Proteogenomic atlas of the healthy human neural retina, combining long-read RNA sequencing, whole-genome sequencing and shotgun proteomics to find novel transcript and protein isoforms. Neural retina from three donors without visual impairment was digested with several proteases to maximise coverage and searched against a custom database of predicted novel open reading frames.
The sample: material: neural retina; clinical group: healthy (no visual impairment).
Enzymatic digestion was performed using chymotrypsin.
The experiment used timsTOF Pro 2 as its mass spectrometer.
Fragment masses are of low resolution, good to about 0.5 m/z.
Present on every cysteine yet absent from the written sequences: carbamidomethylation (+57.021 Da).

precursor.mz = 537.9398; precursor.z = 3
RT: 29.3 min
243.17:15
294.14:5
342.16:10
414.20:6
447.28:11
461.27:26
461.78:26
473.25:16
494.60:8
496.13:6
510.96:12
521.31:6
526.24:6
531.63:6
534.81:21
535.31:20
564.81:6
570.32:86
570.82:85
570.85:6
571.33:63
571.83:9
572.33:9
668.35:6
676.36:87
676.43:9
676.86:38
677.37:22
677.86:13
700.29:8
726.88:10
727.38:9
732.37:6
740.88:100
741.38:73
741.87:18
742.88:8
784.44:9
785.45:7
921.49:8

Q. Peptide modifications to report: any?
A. Modifications to report: none.

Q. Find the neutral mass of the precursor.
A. Taking the proton mass 1.00728 off the m/z and then multiplying by 3 gives 1610.798 Da.

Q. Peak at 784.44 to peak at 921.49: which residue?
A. With a residue mass of 137.06, histidine (H) matches the gap of 137.05.

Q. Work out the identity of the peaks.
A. y4 473.25, y9(2+) 521.31, b7 784.44, b8 921.49, b8(2+) 461.27, b9(2+) 534.81, b10(2+) 570.32, b12(2+) 676.36, b13(2+) 740.88, y2-H2O 243.17

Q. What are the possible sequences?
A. RVSLDVNHFAPDEL - almost certain, 99%

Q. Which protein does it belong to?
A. Heat shock protein beta-1 (HSPB1, P04792), residues 96 to 109.

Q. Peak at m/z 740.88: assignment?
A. The peak at m/z 740.88 is the ion b13(2+), which here means the first 13 residues (RVSLDVNHFAPDE), charge 2+.

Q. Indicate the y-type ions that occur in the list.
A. y4 and y9.

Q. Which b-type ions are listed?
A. b7, b8, b9, b10, b12 and b13.